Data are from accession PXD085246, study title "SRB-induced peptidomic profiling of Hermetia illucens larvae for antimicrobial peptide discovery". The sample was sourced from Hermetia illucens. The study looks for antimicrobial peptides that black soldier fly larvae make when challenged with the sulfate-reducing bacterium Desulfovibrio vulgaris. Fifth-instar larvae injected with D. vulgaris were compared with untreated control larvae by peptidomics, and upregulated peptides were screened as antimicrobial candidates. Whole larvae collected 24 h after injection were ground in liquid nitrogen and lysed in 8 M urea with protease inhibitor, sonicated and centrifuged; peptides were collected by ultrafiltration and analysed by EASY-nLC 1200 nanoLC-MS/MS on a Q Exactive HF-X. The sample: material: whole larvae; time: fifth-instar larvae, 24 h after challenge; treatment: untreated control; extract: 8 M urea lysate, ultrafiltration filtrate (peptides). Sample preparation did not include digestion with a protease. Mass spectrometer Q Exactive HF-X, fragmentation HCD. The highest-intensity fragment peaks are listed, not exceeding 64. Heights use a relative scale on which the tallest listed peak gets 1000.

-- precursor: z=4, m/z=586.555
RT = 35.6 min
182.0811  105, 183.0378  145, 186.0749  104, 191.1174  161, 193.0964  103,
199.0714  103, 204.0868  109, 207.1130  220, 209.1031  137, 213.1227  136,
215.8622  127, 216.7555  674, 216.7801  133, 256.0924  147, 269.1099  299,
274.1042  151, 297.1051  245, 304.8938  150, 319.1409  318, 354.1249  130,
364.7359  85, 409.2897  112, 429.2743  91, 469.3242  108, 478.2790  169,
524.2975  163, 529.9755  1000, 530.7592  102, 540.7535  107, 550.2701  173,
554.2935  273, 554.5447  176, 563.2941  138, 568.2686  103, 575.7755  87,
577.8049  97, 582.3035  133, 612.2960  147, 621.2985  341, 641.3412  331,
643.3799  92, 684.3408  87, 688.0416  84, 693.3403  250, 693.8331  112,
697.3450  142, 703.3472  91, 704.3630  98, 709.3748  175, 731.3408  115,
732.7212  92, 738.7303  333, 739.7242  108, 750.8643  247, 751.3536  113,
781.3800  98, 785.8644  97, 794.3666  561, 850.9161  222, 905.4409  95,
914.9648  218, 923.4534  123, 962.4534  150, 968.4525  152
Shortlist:
1. (+42.01)-SSGLKKISDEDRESKYGRVF - highly likely, 90%
Theoretical neutral mass: 2342.1866 Da | Share of listed intensity explained: 31% | Bonds covered: 9 of 19 | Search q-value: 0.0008 | Protein: H(+)-transporting two-sector ATPase (HERILL_LOCUS10253, A0A411NQB8) | Organism: Hermetia illucens
Peak assignments:
m/z 199.07: b2-H2O
m/z 256.09: b3-H2O
m/z 274.10: b3
m/z 478.28: y4
m/z 554.29: y19⁴⁺
m/z 554.54: y19⁴⁺ iso1
m/z 582.30: parent-NH3⁴⁺
m/z 641.34: y5
m/z 643.38: b6
m/z 684.34: y11-H2O²⁺
m/z 693.34: y11²⁺
m/z 738.73: y19³⁺
m/z 750.86: y12²⁺
m/z 785.86: y13-NH3²⁺
m/z 794.37: y13²⁺
m/z 850.92: y14²⁺
m/z 914.96: y15²⁺